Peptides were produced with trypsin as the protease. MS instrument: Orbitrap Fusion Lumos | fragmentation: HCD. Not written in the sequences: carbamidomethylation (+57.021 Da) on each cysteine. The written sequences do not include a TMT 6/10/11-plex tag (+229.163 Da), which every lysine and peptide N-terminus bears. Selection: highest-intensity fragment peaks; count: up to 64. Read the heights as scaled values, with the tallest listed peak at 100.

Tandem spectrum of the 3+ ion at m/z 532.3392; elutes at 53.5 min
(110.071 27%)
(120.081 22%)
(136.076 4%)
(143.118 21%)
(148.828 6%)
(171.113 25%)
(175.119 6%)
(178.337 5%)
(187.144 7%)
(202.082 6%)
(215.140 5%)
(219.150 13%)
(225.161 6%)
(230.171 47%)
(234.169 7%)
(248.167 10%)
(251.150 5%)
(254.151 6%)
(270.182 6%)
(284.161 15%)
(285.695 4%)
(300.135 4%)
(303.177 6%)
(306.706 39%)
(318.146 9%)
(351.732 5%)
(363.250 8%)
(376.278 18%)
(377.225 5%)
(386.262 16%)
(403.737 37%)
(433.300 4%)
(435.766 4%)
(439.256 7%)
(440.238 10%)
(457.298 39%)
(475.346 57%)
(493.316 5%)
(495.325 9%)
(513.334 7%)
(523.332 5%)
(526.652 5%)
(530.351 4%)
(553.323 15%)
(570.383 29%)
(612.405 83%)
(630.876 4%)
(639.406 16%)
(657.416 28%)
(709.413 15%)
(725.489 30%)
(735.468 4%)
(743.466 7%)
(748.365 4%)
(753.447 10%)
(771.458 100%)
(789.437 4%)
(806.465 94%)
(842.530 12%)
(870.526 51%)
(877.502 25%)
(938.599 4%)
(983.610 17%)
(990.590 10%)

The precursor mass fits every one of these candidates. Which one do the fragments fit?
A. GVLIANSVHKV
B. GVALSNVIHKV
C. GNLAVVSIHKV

GVALSNVIHKV, option B.

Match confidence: 0.99
Ion assignments: 771.458 is b6, 612.405 is y3, 475.346 is y2, 870.526 is b7, 230.171 is tag ion, 457.298 is b3, 306.706 is y3++, 725.489 is y4, 570.383 is b4, 657.416 is b5, 110.071 is imm H, 171.113 is int VA, 143.118 is int VA-CO, 983.610 is b8, 386.262 is b2, 639.406 is b5-H2O, 842.530 is a7, 753.447 is b6-H2O, 495.325 is int HK, 363.250 is y4++, 743.466 is a6, 202.082 is int SN, 251.150 is int IH, 938.599 is y6